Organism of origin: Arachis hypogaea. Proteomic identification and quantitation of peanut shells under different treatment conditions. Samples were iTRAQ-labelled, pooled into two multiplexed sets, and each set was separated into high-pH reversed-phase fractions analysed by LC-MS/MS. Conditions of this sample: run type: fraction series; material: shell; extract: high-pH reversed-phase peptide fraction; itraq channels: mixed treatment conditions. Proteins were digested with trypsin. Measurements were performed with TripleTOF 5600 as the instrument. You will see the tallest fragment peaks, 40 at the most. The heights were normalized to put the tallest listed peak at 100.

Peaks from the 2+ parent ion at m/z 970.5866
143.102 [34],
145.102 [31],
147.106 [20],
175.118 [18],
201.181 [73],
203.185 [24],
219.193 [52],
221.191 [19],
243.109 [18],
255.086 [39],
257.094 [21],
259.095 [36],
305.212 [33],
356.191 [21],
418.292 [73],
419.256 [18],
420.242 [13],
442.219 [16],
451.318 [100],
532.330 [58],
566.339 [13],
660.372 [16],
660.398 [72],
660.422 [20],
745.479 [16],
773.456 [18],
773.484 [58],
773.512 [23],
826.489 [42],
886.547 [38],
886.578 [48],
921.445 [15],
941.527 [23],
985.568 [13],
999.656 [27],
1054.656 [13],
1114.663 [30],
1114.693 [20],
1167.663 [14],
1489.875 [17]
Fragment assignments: y1 +K(+304.21) 451.32, y2 +D 566.34, y4 +FL 826.49, y5 +D 941.53, b1 +(+304.21)-I 418.29, b2 +N 532.33, b3 +Q 660.40, b4 +L 773.48, b5 +I 886.58, b6 +I 999.66, b7 +D 1114.66, b10 +FLD 1489.88, NQ internal 243.11, NQL internal 356.19, intact tag 305.21
Top candidate: (+304.21)-INQLIIDFLDK(+304.21)
Match probability: 99%
Elemental formula: C76[13C]14H150N20[15N]2O24; Monoisotopic mass: 1939.1604 Da; Precursor error: -0.9 ppm; Share of listed intensity explained: 51%; Measured neutral mass: 1939.159 Da